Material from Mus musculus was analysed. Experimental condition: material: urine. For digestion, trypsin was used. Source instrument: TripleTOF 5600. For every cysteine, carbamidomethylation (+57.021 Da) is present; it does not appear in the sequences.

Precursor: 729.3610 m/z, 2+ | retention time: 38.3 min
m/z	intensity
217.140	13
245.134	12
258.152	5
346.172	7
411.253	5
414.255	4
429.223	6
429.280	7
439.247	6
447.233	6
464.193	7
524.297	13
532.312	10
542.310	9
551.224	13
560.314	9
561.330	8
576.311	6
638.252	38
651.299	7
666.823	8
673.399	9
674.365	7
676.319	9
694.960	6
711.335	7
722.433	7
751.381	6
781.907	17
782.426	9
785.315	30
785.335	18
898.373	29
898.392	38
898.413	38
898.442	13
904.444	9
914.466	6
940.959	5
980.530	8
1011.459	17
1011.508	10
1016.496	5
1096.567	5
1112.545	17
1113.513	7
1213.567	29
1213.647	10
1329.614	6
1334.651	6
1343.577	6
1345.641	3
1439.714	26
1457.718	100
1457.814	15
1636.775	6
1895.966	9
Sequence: LMTTILFSSECR (confidence 99%)
Mods: only the fixed ones | Monoisotopic mass: 1456.7054 Da | Mass error: +1.4 ppm | Explained intensity: 46% | Bond coverage: 8 of 11 | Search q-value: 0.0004 | Protein match: Secretoglobin family 2B member 2 (Scgb2b2, Q6UGQ3) | Position in protein: 80-91 | Taxon: Mus musculus | Precursor neutral mass: 1456.707 Da
Peak labels:
1457.718 → precursor
638.252 → y5
898.413 → y7
785.315 → y6
1213.567 → y10
1112.545 → y9
217.140 → a2
551.224 → y4
245.134 → b2
1011.508 → y8
560.314 → b5
542.310 → b5-H2O
673.399 → b6
464.193 → y3
429.223 → b4-H2O
447.233 → b4